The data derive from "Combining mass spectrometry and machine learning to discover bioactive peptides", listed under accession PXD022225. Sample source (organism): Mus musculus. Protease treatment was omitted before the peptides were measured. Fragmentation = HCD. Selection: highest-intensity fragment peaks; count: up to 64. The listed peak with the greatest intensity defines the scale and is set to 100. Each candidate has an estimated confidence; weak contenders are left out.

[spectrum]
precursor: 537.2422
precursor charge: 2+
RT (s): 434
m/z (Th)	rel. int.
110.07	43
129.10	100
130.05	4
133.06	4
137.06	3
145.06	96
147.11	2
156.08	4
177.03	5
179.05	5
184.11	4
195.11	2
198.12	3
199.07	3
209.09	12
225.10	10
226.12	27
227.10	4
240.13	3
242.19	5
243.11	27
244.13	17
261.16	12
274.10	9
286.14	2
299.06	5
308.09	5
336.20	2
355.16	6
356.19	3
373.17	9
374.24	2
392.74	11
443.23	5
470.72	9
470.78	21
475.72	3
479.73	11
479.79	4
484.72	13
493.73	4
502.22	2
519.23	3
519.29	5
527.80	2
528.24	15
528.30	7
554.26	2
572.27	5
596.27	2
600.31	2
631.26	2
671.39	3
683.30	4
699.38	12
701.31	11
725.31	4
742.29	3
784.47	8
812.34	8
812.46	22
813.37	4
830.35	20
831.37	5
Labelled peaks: 243.11 -> y2, 356.19 -> y3, 443.23 -> y4, 572.27 -> y5, 701.31 -> y6, 830.35 -> y7, 479.73 -> y8++, 244.13 -> b2, 373.17 -> b3, 502.22 -> b4, 631.26 -> b5, 831.37 -> b7, 484.72 -> b8++, 225.10 -> y2-H2O, 554.26 -> y5-H2O, 683.30 -> y6-H2O, 812.34 -> y7-H2O, 470.72 -> y8-H2O++, 226.12 -> b2-H2O, 227.10 -> b2-NH3, 355.16 -> b3-H2O, 813.37 -> b7-H2O, 475.72 -> b8-H2O++, 528.24 -> p-H2O++, 110.07 -> H immonium
Possible identities:
  DKEEESLHS [99%]
Molecular formula: C43H68N12O20; Calculated monoisotopic mass: 1072.4673 Da; Precursor mass error: +2.4 ppm; Share of listed intensity explained: 40%; Bond coverage: 8 of 8; Organism: Mus musculus; Observed mass: 1072.470 Da; Order not fixed by the main ion series: none